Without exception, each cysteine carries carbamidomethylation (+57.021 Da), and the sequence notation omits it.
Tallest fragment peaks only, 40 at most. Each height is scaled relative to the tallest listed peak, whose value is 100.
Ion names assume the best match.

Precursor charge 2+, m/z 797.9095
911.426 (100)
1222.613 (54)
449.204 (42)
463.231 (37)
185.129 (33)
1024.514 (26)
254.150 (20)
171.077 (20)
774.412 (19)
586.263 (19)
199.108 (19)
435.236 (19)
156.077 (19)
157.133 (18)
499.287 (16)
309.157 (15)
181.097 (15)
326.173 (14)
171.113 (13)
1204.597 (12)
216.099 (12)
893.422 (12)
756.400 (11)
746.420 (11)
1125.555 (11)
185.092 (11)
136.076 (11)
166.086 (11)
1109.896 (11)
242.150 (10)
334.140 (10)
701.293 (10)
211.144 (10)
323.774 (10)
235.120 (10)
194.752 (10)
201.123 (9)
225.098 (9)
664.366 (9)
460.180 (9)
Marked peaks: y(1) +F at 166.09, y(4) +PGE at 449.20, y(5) +H at 586.26, y(6) +D at 701.29, y(8) +PL at 911.43, y(9) +L at 1024.51, y(10) +T at 1125.56, y(11) +P at 1222.61, b(2) +IA at 185.13, y(3)-H2O at 334.14, y(8)-H2O at 893.42, y(11)-H2O at 1204.60, b(3)-H2O at 254.15, a(2) at 157.13, int(TP-CO) at 171.11, int(TP-H2O) at 181.10, int(TP) at 199.11, int(LP) at 211.14, int(HP) at 235.12, int(PLD) at 326.17, int(PLDH) at 463.23
Sequences that fit:
1. IASTPTLPLDHPGEF 99%
Modified residues: none
Formula: C73H111N17O23
Bond coverage: 9 of 14
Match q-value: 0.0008
Protein: Probable arginine--tRNA ligase, cytoplasmic (rars-1, Q19825)
Position in protein: 613-627
Protein's organism: Caenorhabditis elegans
Measured neutral mass: 1593.804 Da
Order taken from the database: I1-A2, S3-T4, P8-L9, P12-E14

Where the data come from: Sample organism: Caenorhabditis elegans. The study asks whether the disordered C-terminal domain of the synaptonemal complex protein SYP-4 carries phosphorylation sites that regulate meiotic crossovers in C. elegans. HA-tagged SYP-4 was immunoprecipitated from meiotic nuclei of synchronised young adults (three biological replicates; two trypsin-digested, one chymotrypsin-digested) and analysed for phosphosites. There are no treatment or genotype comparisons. Recorded for this sample: strain: syp-4::ha(ie29); gfp::cosa-1(meIs8); genotype: HA-tagged SYP-4, GFP-tagged COSA-1; material: meiotic nuclei from germline; time: young adult (48 hours after L1); medium: peptone-enriched nematode growth medium with E. coli OP50; treatment: bait: anti-HA antibody (SYP-4::HA); extract: anti-HA immunoprecipitation, in-gel digestion. The enzyme used for digestion was chymotrypsin.